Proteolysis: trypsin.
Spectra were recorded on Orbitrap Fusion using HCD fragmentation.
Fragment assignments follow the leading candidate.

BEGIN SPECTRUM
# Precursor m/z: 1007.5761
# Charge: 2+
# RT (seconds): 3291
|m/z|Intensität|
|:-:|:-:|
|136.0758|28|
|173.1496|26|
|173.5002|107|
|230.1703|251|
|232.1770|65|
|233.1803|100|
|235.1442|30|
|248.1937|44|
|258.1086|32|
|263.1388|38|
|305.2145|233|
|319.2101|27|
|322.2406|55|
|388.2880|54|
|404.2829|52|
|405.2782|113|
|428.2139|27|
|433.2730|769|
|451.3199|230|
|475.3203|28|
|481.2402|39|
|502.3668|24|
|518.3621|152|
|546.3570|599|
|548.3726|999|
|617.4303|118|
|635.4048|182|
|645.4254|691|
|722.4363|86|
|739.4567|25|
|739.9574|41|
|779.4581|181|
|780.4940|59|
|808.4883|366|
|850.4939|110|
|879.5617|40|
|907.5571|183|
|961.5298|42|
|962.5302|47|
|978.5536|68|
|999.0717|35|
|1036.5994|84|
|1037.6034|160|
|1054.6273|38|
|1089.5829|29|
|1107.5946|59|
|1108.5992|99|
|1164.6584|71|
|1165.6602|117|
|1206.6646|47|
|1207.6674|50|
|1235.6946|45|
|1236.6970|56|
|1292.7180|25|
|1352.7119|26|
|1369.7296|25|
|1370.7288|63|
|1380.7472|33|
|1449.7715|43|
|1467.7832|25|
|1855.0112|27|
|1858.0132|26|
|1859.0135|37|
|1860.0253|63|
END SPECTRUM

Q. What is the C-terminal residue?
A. K, lysine.

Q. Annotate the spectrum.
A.
| m/z | ion |
|---|---|
| 548.3726 | y2+ |
| 433.2730 | b1+ |
| 645.4254 | b3+ |
| 546.3570 | b2+ |
| 808.4883 | b4+ |
| 305.2145 | cleaved tag |
| 451.3199 | y1+ |
| 907.5571 | b5+ |
| 635.4048 | y3+ |
| 779.4581 | y5+ |
| 518.3621 | a2+ |
| 617.4303 | a3+ |
| 405.2782 | a1+ |
| 850.4939 | y6+ |
| 722.4363 | y4+ |
| 1036.5994 | b6+ |
| 1164.6584 | b7+ |
| 978.5536 | y7+ |
| 1107.5946 | y8+ |
| 780.4940 | a4+ |
| 1236.6970 | b8+ iso1 |
| 1207.6674 | y9+ iso1 |
| 1206.6646 | y9+ |
| 962.5302 | y7-NH3+ iso1 |
| 1235.6946 | b8+ |
| 961.5298 | y7-NH3+ |
| 879.5617 | a5+ |
| 263.1388 | internal VY |
| 999.0717 | parent-NH3++ |
| 258.1086 | internal EQ |
| 235.1442 | internal VY-CO |
| 1089.5829 | y8-H2O+ |
| 136.0758 | imm Y |
| 428.2139 | internal VEQA |
| 1352.7119 | y10-NH3+ |
| 1369.7296 | y10+ |
| 1292.7180 | b9+ |

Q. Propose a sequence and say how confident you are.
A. (tmtpro)-QLVYVEQAGSSPK(tmtpro), confident

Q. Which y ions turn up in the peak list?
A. y1, y2, y3, y4, y5, y6, y7, y8, y9 and y10.

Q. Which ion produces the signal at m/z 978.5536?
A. Identity of m/z 978.5536: y7+ - the last 7 residues (QAGSSPK), charge 1+.

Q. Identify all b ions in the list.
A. b1, b2, b3, b4, b5, b6, b7, b8 and b9.

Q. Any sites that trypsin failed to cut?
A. Count: 0.